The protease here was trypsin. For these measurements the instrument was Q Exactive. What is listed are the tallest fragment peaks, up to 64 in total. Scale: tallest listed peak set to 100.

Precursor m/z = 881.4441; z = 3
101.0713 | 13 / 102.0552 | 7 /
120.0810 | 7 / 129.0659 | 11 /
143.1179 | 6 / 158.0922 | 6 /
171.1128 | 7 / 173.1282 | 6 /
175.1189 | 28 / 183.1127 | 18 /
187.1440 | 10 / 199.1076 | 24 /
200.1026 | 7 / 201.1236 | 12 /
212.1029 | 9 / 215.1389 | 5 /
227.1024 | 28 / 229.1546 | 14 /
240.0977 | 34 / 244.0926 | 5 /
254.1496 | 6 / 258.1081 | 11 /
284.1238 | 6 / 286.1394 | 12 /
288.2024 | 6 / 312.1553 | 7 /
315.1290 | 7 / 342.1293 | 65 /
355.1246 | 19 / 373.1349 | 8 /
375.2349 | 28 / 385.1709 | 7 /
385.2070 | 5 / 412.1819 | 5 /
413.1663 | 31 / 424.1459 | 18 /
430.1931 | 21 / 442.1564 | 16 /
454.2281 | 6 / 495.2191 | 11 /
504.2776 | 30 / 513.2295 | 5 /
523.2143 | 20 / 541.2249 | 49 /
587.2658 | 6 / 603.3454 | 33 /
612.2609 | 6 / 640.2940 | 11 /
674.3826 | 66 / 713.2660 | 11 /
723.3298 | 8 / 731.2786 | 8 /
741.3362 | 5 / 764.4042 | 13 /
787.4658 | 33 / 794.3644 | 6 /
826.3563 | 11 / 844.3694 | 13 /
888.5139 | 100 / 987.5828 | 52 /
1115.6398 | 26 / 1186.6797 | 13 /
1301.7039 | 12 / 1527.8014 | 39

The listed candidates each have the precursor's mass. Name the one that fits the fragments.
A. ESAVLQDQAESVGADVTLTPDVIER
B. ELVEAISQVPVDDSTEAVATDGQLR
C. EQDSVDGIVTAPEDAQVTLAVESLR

C
The b and y ions that match come to 1 for A, 2 for B and 18 for C.

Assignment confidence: 99%
Assigned peaks: 888.5139 = y8, 674.3826 = y6, 342.1293 = internal PED, 987.5828 = y9, 541.2249 = b5-H2O, 1527.8014 = y14, 240.0977 = b2-H2O, 787.4658 = y7, 603.3454 = y5, 413.1663 = internal APED, 504.2776 = y4, 375.2349 = y3, 175.1189 = y1, 227.1024 = internal PE, 1115.6398 = y10, 199.1076 = internal PE-CO, 430.1931 = internal QDSV, 355.1246 = b3-H2O, 183.1127 = internal VT-H2O, 442.1564 = b4-H2O, 101.0713 = Imm-Q, 1186.6797 = y11, 764.4042 = y14^2, 844.3694 = b8, 201.1236 = internal VT, 286.1394 = internal DGI, 1301.7039 = y12, 258.1081 = b2, 640.2940 = internal PEDAQV, 713.2660 = b7-H2O, 826.3563 = b8-H2O, 187.1440 = internal TL-CO, 373.1349 = b3, 731.2786 = b7, 200.1026 = internal AQ, 102.0552 = a1, 171.1128 = internal GI, 315.1290 = internal DAQ, 143.1179 = internal GI-CO, 173.1282 = internal VT-CO, 158.0922 = y1-NH3, 288.2024 = y2, 215.1389 = internal TL, 244.0926 = internal QD, 385.2070 = internal VDGI